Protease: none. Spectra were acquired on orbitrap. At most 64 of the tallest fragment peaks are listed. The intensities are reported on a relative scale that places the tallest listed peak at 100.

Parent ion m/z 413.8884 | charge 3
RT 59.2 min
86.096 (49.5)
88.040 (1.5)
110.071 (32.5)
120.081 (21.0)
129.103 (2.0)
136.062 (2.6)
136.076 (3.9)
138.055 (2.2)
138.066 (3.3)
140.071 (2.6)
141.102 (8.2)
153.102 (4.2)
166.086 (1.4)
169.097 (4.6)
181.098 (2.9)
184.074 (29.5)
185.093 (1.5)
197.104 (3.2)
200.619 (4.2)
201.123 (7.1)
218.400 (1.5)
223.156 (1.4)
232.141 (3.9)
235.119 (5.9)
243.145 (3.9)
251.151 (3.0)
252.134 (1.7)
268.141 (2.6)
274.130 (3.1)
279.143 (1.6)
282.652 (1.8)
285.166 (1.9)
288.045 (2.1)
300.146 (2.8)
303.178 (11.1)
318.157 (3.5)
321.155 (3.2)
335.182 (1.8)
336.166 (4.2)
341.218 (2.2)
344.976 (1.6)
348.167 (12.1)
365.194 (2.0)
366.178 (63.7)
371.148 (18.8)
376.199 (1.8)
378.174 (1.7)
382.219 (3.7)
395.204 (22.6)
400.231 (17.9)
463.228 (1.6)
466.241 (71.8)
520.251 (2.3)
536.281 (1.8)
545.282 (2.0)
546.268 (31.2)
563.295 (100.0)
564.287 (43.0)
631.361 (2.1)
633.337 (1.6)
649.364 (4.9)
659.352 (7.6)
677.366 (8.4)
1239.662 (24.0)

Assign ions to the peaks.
[(86.096, "imm. L/I"), (88.040, "a1"), (110.071, "imm. H"), (136.076, "imm. Y"), (141.102, "internal PA-CO"), (169.097, "internal PA"), (201.123, "a2"), (223.156, "internal LH-CO"), (235.119, "internal HP"), (251.151, "internal LH"), (285.166, "internal AGR"), (318.157, "internal HPT-H2O"), (321.155, "y2-NH3"), (336.166, "internal HPT"), (348.167, "b3-H2O"), (366.178, "b3"), (378.174, "y3-NH3"), (382.219, "internal PAGR"), (395.204, "y3"), (463.228, "b4"), (466.241, "y4"), (546.268, "b5-H2O"), (563.295, "y5"), (649.364, "a6"), (659.352, "b6-H2O"), (677.366, "b6")]

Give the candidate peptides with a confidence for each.
1) DLHPTLPAGRY (99%)

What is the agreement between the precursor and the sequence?
Theory gives m/z 413.8875; the error is then +2.1 ppm.

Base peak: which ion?
Peak m/z 563.295 -> y5: the last 5 residues (PAGRY), charge 1+.

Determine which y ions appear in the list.
y3, y4 and y5.

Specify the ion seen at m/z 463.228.
Identity of m/z 463.228: b4 - the first 4 residues (DLHP), charge 1+.